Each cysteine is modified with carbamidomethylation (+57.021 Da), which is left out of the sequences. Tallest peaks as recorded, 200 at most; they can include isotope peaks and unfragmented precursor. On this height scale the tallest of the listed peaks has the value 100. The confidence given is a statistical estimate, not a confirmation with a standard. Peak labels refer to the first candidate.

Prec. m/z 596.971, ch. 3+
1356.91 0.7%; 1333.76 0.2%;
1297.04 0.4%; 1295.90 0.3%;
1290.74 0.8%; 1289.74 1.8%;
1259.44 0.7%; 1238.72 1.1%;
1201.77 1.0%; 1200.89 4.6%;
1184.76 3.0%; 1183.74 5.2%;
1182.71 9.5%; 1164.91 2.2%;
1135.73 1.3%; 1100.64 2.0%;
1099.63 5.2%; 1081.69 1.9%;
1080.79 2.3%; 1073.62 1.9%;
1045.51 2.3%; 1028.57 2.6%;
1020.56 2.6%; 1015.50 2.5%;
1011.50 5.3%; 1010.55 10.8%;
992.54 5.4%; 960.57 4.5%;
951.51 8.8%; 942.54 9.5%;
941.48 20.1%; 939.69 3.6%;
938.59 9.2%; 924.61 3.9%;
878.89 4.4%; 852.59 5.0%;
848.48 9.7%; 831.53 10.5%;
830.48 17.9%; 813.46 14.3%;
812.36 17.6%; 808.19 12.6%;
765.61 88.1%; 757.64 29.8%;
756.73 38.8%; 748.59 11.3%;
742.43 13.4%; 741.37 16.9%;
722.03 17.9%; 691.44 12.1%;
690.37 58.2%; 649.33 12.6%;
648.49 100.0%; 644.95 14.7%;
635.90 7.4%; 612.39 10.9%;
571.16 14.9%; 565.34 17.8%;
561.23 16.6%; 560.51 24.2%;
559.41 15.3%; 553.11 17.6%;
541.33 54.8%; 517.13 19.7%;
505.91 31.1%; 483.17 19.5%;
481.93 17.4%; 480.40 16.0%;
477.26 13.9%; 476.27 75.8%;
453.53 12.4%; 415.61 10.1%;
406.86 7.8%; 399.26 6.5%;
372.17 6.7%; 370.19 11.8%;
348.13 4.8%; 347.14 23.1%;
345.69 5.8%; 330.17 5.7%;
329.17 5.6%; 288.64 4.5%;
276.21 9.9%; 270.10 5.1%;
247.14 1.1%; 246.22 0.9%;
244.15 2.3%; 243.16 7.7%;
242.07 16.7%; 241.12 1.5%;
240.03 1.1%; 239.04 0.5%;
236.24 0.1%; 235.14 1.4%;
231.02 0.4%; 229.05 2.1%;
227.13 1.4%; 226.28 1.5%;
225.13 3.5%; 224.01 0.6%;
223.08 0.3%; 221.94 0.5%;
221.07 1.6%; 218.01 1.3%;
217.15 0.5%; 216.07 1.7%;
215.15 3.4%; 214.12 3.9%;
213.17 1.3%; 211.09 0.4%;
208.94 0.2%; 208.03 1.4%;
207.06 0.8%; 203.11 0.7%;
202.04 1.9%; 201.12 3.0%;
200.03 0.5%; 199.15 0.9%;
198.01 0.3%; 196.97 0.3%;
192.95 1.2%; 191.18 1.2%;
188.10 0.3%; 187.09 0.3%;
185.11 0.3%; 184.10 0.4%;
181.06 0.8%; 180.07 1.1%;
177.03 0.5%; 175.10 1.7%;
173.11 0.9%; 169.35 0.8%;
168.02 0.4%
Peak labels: 276.21 [y2 +TR] | 347.14 [y3 +A] | 476.27 [y4 +E] | 690.37 [y6 +TL] | 345.69 [y6 2+] | 848.48 [y8 +SA] | 242.07 [b2 +LQ] | 370.19 [b3 +Q] | 483.17 [b4 +I] | 612.39 [b5 +E] | 741.37 [b6 +E] | 812.36 [b7 +A] | 941.48 [b8 +E] | 1028.57 [b9 +S] | 1099.63 [b10 +A] | 722.03 [b13 2+ +TLE] | 808.19 [b15 2+ +AT] | 329.17 [y3-H2O] | 330.17 [y3-NH3] | 480.40 [y9-H2O 2+] | 644.95 [y12-H2O 2+] | 225.13 [b2-NH3] | 505.91 [b9-H2O 2+] | 541.33 [b10-H2O 2+] | 648.49 [b12-H2O 2+] | 748.59 [b14-H2O 2+] | 214.12 [a2] | 477.26 [y4 13C] | 691.44 [y6 13C] | 942.54 [b8 13C] | 1100.64 [b10 13C]
Best hit: LQQIEEAESATLEATR
Estimated probability: 99%
Competing matches: nothing close
Chemical formula: C74H125N21O30
Share of listed intensity explained: 51%
Measured neutral mass: 1787.891 Da

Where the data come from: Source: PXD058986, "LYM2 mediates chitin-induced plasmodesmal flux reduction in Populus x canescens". Sample origin: Populus tremula x Populus alba. Sample conditions: strain: INRA 717-1B4; material: leaf; extract: chitin bead affinity pull-down, SDS-PAGE gel slice in-gel tryptic digest. Proteins were digested with trypsin. Run on LTQ Orbitrap Velos. Low-resolution MS/MS; allow 0.5 m/z on fragment masses.